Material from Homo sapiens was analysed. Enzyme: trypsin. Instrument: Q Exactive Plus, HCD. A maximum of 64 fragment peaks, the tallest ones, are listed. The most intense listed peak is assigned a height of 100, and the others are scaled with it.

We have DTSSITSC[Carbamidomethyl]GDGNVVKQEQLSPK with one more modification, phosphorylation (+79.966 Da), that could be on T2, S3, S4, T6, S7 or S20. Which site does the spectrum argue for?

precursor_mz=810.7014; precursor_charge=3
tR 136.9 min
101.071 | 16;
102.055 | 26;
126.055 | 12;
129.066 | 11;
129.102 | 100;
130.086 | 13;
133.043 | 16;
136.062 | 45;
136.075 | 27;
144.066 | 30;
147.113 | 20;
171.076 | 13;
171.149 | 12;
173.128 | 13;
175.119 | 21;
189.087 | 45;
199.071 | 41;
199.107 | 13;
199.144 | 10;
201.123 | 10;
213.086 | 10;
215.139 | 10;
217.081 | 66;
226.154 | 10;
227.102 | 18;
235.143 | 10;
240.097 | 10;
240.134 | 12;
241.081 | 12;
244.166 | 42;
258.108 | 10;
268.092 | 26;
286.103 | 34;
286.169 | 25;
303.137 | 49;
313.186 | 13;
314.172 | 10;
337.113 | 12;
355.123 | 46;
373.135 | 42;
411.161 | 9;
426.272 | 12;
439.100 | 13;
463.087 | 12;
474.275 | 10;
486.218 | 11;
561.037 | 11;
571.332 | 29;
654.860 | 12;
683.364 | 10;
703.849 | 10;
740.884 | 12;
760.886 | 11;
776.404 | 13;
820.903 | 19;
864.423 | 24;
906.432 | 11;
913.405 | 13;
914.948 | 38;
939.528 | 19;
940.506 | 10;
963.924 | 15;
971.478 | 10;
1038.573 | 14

S20 carries the modification: DTSSITSC[Carbamidomethyl]GDGNVVKQEQLS[Phospho]PK. With the modification on S20 there is a fit to y3 at 411.161 and y12 2+ at 703.849; with it on S7 there is not. S20, not T6, is consistent with y3 at 411.161, y12 2+ at 703.849 and y16 2+ at 913.405. y12 2+ at 703.849, y16 2+ at 913.405 and y17 2+ at 963.924 will fit S20 but will not fit S4.

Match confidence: 99%
What each peak is: {"147.113": "y1", "244.166": "y2", "411.161": "y3", "703.849": "y12 2+", "913.405": "y16 2+", "963.924": "y17 2+", "217.081": "b2", "129.102": "y1-H2O", "130.086": "y1-NH3", "226.154": "y2-H2O", "313.186": "y3-H3PO4", "426.272": "y4-H3PO4", "683.364": "y6-H3PO4", "939.528": "y8-H3PO4", "1038.573": "y9-H3PO4", "654.860": "y12-H3PO4 2+", "740.884": "y14-H3PO4 2+", "820.903": "y15-H3PO4 2+", "864.423": "y16-H3PO4 2+", "914.948": "y17-H3PO4 2+", "971.478": "y18-H3PO4 2+", "199.071": "b2-H2O", "286.103": "b3-H2O", "373.135": "b4-H2O", "486.218": "b5-H2O", "189.087": "a2", "171.149": "internal-VV-CO", "173.128": "internal-SI-CO", "199.144": "internal-VV", "201.123": "internal-SI", "215.139": "internal-IT", "240.097": "internal-QE-H2O", "258.108": "internal-QE", "101.071": "imm Q", "102.055": "imm E", "133.043": "imm C(cam)"}